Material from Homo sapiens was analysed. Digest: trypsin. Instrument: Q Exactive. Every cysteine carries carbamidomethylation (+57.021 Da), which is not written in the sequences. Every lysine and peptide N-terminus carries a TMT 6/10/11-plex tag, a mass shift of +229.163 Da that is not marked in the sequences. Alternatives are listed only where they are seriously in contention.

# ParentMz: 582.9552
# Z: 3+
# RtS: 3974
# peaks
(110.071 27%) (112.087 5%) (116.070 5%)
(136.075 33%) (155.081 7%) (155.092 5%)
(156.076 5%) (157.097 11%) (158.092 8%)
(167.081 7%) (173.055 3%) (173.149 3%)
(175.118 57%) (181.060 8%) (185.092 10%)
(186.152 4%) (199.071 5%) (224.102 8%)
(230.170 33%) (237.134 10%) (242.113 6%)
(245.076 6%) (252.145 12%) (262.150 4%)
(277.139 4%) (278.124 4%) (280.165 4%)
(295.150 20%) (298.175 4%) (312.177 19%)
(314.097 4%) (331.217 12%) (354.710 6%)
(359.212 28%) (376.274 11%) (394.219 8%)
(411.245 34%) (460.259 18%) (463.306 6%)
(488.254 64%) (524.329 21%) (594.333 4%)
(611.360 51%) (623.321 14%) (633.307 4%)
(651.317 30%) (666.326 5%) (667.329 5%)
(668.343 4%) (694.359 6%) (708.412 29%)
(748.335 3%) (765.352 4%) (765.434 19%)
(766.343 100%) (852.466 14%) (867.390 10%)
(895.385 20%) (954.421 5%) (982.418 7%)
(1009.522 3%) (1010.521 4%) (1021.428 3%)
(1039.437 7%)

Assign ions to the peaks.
{"175.12": "y1 +R", "312.18": "y2 +H", "411.25": "y3 +V", "524.33": "y4 +I", "611.36": "y5 +S", "708.41": "y6 +P", "354.71": "y6++", "765.43": "y7 +G", "852.47": "y8 +S", "359.21": "b1 +Q(+0.98)", "488.25": "b2 +E", "651.32": "b3 +Y", "766.34": "b4 +D", "895.39": "b5 +E", "982.42": "b6 +S", "1039.44": "b7 +G", "158.09": "y1-NH3", "295.15": "y2-NH3", "394.22": "y3-NH3", "594.33": "y5-NH3", "633.31": "b3-H2O", "748.34": "b4-H2O", "1021.43": "b7-H2O", "331.22": "a1", "460.26": "a2", "623.32": "a3", "867.39": "a5", "954.42": "a6", "155.08": "internal GP", "157.10": "internal PS-CO", "167.08": "internal PS-H2O", "185.09": "internal PS", "224.10": "internal SGP-H2O", "237.13": "internal VH", "242.11": "internal SGP", "245.08": "internal DE", "280.17": "internal PSI-H2O", "298.18": "internal PSI", "110.07": "imm. H", "112.09": "imm. R-NH3", "136.08": "imm. Y", "230.17": "intact tag"}

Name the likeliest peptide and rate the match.
1) Q(+0.98)EYDESGPSIVHR (99%)

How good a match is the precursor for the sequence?
Taking 582.9547 as the calculated m/z, the error equals +0.8 ppm.